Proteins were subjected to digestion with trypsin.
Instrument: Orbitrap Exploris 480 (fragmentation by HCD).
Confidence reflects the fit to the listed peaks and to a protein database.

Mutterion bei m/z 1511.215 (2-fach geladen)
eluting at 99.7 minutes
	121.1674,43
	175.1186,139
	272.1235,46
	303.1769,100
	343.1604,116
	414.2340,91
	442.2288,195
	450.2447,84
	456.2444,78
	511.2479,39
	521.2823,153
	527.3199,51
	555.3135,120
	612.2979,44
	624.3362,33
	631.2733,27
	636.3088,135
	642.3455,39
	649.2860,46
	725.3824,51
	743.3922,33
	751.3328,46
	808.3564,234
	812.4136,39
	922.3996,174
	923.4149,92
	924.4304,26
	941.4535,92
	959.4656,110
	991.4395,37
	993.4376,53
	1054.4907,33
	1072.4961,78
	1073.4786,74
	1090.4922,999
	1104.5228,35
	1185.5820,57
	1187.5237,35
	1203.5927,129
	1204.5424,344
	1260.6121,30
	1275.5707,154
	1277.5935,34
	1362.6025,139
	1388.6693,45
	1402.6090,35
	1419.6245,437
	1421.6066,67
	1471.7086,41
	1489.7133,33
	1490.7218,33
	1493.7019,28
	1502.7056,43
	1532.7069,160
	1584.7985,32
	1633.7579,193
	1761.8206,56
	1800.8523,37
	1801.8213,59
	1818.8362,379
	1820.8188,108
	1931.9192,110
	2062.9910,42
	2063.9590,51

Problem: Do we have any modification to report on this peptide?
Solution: Nope.

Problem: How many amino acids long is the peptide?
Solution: 30 residues in total.

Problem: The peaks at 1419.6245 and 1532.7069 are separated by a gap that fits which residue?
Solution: The observed gap, 113.0824, agrees with the residue mass of leucine or isoleucine (L/I), 113.0841.

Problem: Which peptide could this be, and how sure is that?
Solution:
- VADGVISTSEMIGQTLGSANPANGDDAFQR [0.99]

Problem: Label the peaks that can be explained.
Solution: 175.1186: y1, 272.1235: int. DGV, 303.1769: y2, 343.1604: b4, 414.2340: a5, 442.2288: b5, 450.2447: y3, 521.2823: y4, 527.3199: a6, 555.3135: b6, 624.3362: b7-H2O, 636.3088: y5, 642.3455: b7, 725.3824: b8-H2O, 743.3922: b8, 751.3328: y6, 808.3564: y7, 812.4136: b9-H2O, 922.3996: y8, 941.4535: b10-H2O, 959.4656: b10, 993.4376: y9, 1072.4961: b11-H2O, 1185.5820: b12-H2O, 1203.5927: b12, 1204.5424: y11, 1260.6121: b13, 1275.5707: y12, 1362.6025: y13, 1388.6693: b14, 1419.6245: y14, 1471.7086: b15-H2O, 1489.7133: b15, 1490.7218: b15 iso1, 1502.7056: prec-NH3++, 1532.7069: y15, 1584.7985: b16-H2O, 1633.7579: y16, 1761.8206: y17, 1800.8523: b19-NH3, 1801.8213: y18-NH3, 1818.8362: y18, 1931.9192: b20

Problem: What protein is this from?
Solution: Tetratricopeptide repeat protein (DWZ32_02800, A0AB37MDR2, Bacteroides intestinalis), residues 142 to 171; it is shared, with other genes numbering 3.

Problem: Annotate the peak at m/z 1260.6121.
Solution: m/z: 1260.6121 | Ion: b13 | Description: the first 13 residues (VADGVISTSEMIG), charge 1+

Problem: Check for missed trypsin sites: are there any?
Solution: No missed sites.

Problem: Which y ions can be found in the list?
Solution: y1, y2, y3, y4, y5, y6, y7, y8, y9, y11, y12, y13, y14, y15, y16, y17 and y18.